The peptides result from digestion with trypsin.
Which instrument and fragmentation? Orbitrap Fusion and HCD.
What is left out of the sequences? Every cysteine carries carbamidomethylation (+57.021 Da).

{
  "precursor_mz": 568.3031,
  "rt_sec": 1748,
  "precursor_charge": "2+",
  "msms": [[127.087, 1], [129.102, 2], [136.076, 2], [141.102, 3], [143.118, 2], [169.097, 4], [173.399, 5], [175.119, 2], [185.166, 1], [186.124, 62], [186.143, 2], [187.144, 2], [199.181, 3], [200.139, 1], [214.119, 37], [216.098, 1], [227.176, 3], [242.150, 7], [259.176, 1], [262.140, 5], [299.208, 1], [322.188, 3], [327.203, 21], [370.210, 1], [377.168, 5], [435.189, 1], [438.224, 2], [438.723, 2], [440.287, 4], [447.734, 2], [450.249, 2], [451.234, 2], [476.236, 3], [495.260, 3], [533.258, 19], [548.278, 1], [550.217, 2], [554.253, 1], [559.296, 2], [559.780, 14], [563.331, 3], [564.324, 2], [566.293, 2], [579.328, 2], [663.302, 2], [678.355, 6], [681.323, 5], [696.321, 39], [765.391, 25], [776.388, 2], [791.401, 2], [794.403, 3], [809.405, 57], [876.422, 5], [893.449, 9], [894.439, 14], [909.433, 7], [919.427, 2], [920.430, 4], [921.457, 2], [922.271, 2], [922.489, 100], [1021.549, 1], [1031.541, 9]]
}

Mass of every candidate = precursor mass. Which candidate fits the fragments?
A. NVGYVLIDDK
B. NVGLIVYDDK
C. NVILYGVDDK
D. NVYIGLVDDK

Answer: C
Per candidate, the matched b and y ions number 5 for A, 5 for B, 11 for C and 6 for D.

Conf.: 99%
Peak identities: 922.489 y8, 186.124 a2, 809.405 y7, 696.321 y6, 214.119 b2, 327.203 b3, 533.258 y5, 377.168 y3, 262.140 y2, 440.287 b4, 476.236 y4, 199.181 internal IL-CO, 227.176 internal IL, 129.102 y1-H2O, 559.296 precursor-H2O 2+, 791.401 y7-H2O, 136.076 immonium Y, 1021.549 y9, 435.189 internal YGVD, 299.208 a3
Probable second peptide in the scan: QVDLDAFSNK, charge 2, m/z 568.78; its peaks: 495.260 y4, 566.293 y5, 681.323 y6, 794.403 y7, 909.433 y8